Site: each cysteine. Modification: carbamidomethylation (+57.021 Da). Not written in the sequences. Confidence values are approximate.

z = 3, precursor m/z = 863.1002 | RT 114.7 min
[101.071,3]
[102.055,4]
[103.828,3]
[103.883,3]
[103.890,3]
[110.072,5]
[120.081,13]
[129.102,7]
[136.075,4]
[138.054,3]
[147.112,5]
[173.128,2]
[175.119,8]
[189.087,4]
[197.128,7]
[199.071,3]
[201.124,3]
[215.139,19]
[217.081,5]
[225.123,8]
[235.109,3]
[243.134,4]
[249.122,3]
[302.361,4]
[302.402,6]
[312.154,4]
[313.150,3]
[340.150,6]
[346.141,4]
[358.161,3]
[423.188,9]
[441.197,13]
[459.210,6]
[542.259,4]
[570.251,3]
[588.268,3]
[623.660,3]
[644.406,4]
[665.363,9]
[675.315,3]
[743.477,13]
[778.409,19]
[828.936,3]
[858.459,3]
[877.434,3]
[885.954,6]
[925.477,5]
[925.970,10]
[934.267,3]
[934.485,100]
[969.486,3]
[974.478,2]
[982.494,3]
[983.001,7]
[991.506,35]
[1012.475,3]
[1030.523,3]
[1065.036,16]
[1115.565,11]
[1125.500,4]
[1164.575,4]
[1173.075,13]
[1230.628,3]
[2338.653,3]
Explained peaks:
y1 +R: 175.119
y6: 644.406
y7 +V: 743.477
y11++: 665.363
y13++ +PE: 778.409
y14++ +T: 828.936
y15++ +N: 885.954
y16++ +P: 934.485
y17++ +N: 991.506
y18++ +F: 1065.036
y19++ +T: 1115.565
y20++ +D: 1173.075
b2 +EL: 243.134
b3 +D: 358.161
b4 +T: 459.210
y16-H2O++: 925.477
y16-NH3++: 925.970
y17-H2O++: 982.494
y17-NH3++: 983.001
y20-NH3++: 1164.575
b2-H2O: 225.123
b3-H2O: 340.150
b4-H2O: 441.197
b5-H2O: 588.268
a1: 102.055
a2: 215.139
int. VT-CO: 173.128
int. DT-CO: 189.087
int. DT-H2O: 199.071
int. VT: 201.124
int. DT: 217.081
int. TF: 249.122
int. PNT: 313.150
F immonium: 120.081
Ranking:
- ELDTFNPNTPEWREDVGLVVTR, 99%
Chemical formula: C114H175N31O38; Explained intensity: 76%; From protein: VPS10 domain-containing receptor SorCS2 (Sorcs2, Q9EPR5); Residues: 969-990; Precursor neutral mass: 2586.279 Da; Order not shown by the fragments: E1-L2, P10-E11, W12-D15, G17-T21

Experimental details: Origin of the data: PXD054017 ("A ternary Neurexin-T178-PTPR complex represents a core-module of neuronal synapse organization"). Species listed for the study: Mus musculus and Rattus norvegicus. Sample details: material: brain membrane fraction; treatment: none (input membranes); method: Q Exactive HF-X, HCD top25. The peptides come from proteins digested with trypsin. Precursors were fragmented using HCD.